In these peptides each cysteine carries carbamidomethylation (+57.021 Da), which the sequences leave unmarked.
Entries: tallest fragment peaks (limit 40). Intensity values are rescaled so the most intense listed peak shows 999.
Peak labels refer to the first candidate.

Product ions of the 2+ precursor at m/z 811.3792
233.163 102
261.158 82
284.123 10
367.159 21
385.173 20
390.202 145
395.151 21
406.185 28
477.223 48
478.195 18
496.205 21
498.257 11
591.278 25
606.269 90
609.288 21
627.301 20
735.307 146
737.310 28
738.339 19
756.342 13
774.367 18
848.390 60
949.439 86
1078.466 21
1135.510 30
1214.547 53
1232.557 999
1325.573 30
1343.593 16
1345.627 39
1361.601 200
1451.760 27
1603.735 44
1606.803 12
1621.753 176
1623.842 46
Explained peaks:
406.185 → y3 +CAR
477.223 → y4 +A
606.269 → y5 +E
735.307 → y6 +E
848.390 → y7 +I
949.439 → y8 +T
1078.466 → y9 +E
1135.510 → y10 +G
1232.557 → y11 +P
1361.601 → y12 +E
261.158 → b2 +FI
390.202 → b3 +E
774.367 → b7
1214.547 → y11-H2O
1343.593 → y12-H2O
233.163 → a2
1621.753 → p
284.123 → int EPG
385.173 → int PGET
498.257 → int PGETI
627.301 → int PGETIE
Proposed peptide: FIEPGETIEEACAR
Probability correct: 99%
Modified residues: only the fixed ones | Molecular formula: C69H108N18O25S | Calculated mass: 1620.7454 Da | Precursor mass error: -0.9 ppm | Bonds covered: 10 of 13 | From protein: NAD(+) diphosphatase (CCNA_00267, A0A0H3C5J2) | Protein positions: 211-224 | Termini: one end was not made by the enzyme

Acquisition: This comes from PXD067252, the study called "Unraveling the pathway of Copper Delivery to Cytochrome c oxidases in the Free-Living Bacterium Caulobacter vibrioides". The sample material stems from Caulobacter vibrioides NA1000. Conditions of this sample: strain: NA1000; material: whole cells. Protein cleavage by trypsin. Tandem mass spectra were obtained on timsTOF Pro.